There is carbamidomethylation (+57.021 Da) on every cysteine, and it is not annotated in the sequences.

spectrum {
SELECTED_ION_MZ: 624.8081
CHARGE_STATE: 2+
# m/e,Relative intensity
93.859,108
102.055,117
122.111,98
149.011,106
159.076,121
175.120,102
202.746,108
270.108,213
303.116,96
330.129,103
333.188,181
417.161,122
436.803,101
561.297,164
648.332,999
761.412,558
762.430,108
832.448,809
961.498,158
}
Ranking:
- ASEEALSLDSAR [0.99]
Modifications: none
Elemental formula: C50H85N15O22
Bonds covered: 8 of 11
Measured neutral mass: 1247.602 Da
Fragment annotation:
y6	648.332
y8	832.448
y7	761.412
b3-18	270.108
y3	333.188
y5	561.297
y9	961.498
b4	417.161
b2	159.076
immonium E	102.055
int EEA	330.129
y1	175.120

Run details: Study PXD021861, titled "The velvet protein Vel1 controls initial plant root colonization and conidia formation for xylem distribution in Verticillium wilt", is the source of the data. The sample originates from Verticillium dahliae JR2. Sample details: strain: JR2; material: mycelium; medium: potato dextrose medium; time: 72 h growth; extract: GFP-Trap affinity pull-down. Proteolytic enzyme: trypsin. Recorded on Q Exactive HF. The peak lists were processed by MaxQuant, which moves fragments of known charge to their 1+ m/z.